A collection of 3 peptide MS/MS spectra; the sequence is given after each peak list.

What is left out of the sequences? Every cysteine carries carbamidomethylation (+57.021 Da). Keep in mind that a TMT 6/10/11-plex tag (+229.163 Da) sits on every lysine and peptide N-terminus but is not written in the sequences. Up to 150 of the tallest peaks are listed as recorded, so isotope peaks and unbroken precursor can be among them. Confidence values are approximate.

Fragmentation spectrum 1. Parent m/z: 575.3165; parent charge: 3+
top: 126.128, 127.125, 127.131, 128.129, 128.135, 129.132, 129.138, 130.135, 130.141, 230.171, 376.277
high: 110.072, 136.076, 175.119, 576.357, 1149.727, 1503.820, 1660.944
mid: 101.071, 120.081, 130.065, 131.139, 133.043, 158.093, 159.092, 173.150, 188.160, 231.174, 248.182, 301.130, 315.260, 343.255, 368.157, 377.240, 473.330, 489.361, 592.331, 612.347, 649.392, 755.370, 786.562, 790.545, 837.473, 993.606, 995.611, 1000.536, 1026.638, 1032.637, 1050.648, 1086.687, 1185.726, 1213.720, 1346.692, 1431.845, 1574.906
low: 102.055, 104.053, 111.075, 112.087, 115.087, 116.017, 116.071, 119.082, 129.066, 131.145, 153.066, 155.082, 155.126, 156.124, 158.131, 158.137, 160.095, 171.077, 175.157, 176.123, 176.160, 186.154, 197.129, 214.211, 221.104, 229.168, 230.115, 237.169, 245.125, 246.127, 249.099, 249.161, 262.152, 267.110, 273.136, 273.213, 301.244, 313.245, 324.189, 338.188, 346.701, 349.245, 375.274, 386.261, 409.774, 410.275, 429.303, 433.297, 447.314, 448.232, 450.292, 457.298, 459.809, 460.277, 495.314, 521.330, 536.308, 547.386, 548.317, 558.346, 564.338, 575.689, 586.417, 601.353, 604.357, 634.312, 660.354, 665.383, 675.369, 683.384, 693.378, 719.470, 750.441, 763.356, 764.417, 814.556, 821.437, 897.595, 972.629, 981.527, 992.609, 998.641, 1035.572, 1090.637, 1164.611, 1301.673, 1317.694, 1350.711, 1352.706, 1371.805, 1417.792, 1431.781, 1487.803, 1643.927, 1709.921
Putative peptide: INKM(ox)EWWSR (confidence 0.90)
Modifications: oxidation on M4 | Cleavages seen: 8 of 8 | Source protein: Nuclear migration protein nudC (NUDC, Q9Y266) | Order not fixed by the main ion series: none
Explained peaks: 175.119 = y1 | 262.152 = y2 | 448.232 = y3 | 634.312 = y4 | 763.356 = y5 | 343.255 = b1 | 457.298 = b2 | 814.556 = b3 | 1090.637 = b5 | 158.093 = y1-NH3 | 245.125 = y2-NH3 | 1317.694 = y8-CH4SO | 897.595 = b4-CH4SO | 1026.638 = b5-CH4SO | 315.260 = a1 | 429.303 = a2 | 786.562 = a3 | 102.055 = immonium E | 104.053 = immonium M | 112.087 = immonium R-NH3 | 159.092 = immonium W | 230.171 = tag ion | 126.128 = reporter | 127.125 = reporter | 127.131 = reporter | 128.129 = reporter | 128.135 = reporter | 129.132 = reporter | 129.138 = reporter | 130.135 = reporter | 130.141 = reporter | 131.139 = reporter | 131.145 = reporter | 160.095 = immonium W isotope | 176.123 = y1 isotope | 231.174 = tag ion isotope

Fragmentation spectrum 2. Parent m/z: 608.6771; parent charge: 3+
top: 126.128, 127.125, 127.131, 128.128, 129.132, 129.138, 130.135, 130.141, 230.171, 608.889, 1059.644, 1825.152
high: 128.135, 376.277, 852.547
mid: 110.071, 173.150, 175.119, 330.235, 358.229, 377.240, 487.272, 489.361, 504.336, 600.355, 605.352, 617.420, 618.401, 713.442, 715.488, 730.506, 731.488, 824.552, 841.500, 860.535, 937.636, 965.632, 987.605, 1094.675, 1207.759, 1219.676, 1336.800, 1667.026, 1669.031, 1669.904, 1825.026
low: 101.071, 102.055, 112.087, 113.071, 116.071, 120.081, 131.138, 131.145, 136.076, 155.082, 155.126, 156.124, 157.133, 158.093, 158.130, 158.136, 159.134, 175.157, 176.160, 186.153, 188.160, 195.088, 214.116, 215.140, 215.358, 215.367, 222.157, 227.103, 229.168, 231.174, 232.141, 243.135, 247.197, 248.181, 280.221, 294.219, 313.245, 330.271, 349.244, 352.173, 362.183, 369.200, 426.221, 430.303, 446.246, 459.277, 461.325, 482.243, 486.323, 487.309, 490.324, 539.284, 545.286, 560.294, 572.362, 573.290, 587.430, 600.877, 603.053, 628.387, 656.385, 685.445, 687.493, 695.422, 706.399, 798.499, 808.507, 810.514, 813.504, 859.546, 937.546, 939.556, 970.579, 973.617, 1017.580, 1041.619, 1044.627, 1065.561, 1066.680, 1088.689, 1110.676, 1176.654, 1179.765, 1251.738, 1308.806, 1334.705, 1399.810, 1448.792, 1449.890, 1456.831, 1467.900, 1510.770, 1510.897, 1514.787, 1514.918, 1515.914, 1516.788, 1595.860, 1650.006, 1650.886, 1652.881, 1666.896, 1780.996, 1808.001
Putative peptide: FIDTTSKFGHGR (confidence 0.90)
Modifications: only the fixed ones | Cleavages seen: 10 of 11 | Order not fixed by the main ion series: S6-K7
Explained peaks: 175.119 = y1 | 232.141 = y2 | 369.200 = y3 | 426.221 = y4 | 573.290 = y5 | 1017.580 = y7 | 1219.676 = y9 | 1334.705 = y10 | 377.240 = b1 | 490.324 = b2 | 605.352 = b3 | 706.399 = b4 | 1251.738 = b7 | 158.093 = y1-NH3 | 352.173 = y3-NH3 | 349.244 = a1 | 110.071 = immonium H | 112.087 = immonium R-NH3 | 120.081 = immonium F | 230.171 = tag ion | 126.128 = reporter | 127.125 = reporter | 127.131 = reporter | 128.128 = reporter | 128.135 = reporter | 129.132 = reporter | 129.138 = reporter | 130.135 = reporter | 130.141 = reporter | 131.138 = reporter | 131.145 = reporter | 231.174 = tag ion isotope

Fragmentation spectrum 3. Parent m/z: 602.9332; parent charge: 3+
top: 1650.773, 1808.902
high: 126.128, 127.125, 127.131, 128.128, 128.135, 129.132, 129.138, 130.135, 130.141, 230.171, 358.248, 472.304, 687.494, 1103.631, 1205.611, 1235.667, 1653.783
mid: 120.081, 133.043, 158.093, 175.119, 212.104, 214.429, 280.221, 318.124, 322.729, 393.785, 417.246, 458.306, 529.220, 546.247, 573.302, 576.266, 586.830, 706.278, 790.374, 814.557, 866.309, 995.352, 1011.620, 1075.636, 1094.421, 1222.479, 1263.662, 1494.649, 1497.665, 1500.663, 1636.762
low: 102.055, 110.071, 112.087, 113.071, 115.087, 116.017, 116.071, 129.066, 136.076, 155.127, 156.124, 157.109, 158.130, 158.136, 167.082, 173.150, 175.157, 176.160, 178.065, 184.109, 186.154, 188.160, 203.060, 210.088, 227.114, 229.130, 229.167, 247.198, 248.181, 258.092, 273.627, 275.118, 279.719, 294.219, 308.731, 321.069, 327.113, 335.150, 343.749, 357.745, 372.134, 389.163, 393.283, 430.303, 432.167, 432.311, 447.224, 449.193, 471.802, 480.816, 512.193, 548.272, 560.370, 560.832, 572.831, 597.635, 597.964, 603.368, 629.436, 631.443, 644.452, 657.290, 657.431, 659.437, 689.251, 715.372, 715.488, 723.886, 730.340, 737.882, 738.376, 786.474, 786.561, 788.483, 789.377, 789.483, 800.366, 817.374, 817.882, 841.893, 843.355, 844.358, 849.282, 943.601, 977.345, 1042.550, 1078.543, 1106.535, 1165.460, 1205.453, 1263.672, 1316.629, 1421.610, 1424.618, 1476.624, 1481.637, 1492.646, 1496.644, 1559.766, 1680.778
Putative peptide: GCEPGSFGEGCHQR (confidence 0.90)
Modifications: only the fixed ones | Cleavages seen: 7 of 13 | Source protein: Multiple epidermal growth factor-like domains protein 6 (MEGF6, O75095) | Order not fixed by the main ion series: G1-C2, P4-G5, G8-E9, G10-Q13
Explained peaks: 175.119 = y1 | 657.290 = y5 | 843.355 = y7 | 447.224 = b2 | 576.266 = b3 | 730.340 = b5 | 817.374 = b6 | 157.109 = y1-H2O | 158.093 = y1-NH3 | 548.272 = a3 | 789.377 = a6 | 102.055 = immonium E | 110.071 = immonium H | 112.087 = immonium R-NH3 | 120.081 = immonium F | 133.043 = immonium C(cam) | 230.171 = tag ion | 126.128 = reporter | 127.125 = reporter | 127.131 = reporter | 128.128 = reporter | 128.135 = reporter | 129.132 = reporter | 129.138 = reporter | 130.135 = reporter | 130.141 = reporter

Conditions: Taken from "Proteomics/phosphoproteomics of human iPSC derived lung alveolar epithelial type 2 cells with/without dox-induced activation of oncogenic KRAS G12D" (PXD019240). The analysed material came from Homo sapiens. The enzyme used for digestion was trypsin. Data acquired on Q Exactive HF-X. Note that fragments of known charge are reported as if singly charged.